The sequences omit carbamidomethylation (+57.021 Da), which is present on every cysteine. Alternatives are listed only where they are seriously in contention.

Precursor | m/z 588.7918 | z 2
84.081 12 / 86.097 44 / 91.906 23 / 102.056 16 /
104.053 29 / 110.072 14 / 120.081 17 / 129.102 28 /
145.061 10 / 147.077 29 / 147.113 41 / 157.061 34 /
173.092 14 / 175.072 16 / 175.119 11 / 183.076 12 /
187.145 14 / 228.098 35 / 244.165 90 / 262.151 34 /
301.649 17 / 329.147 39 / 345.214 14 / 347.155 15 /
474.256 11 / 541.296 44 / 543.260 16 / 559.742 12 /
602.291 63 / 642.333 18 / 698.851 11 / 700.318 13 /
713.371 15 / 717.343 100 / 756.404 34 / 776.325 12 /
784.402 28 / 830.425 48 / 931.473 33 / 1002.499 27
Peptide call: SSATIQN[Deamidated]ETPK - 85%; alternatively SSATIQ[Deamidated]NETPK - 10%
Positional isomers that this scan does not fully resolve.
Molecular formula: C48H81N13O21 | Mass error: +1.7 ppm | Backbone bonds with an ion: 8 of 10 | Protein match: Protein FAM76B (FAM76B, Q5HYJ3) | Taxon: Homo sapiens | Measured neutral mass: 1175.569 Da | Stretches of unproven order: Q6-N7
Fragment annotation (first sequence):
84.081 12 imm K-NH3 / 86.097 44 imm L/I / 91.906 23 none / 102.056 16 imm E /
104.053 29 none / 110.072 14 none / 120.081 17 none / 129.102 28 y1-H2O /
145.061 10 none / 147.077 29 a2 / 147.113 41 y1 / 157.061 34 b2-H2O /
173.092 14 int AT / 175.072 16 b2 / 175.119 11 none / 183.076 12 none /
187.145 14 none / 228.098 35 b3-H2O / 244.165 90 y2 / 262.151 34 none /
301.649 17 none / 329.147 39 b4-H2O / 345.214 14 y3 / 347.155 15 b4 /
474.256 11 y4 / 541.296 44 none / 543.260 16 none / 559.742 12 none /
602.291 63 none / 642.333 18 none / 698.851 11 none / 700.318 13 y6-NH3 /
713.371 15 none / 717.343 100 y6 / 756.404 34 none / 776.325 12 none /
784.402 28 none / 830.425 48 y7 / 931.473 33 y8 / 1002.499 27 y9

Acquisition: The sample analysed here came from Homo sapiens. Proteins were proteolysed with trypsin. Fragmented using HCD.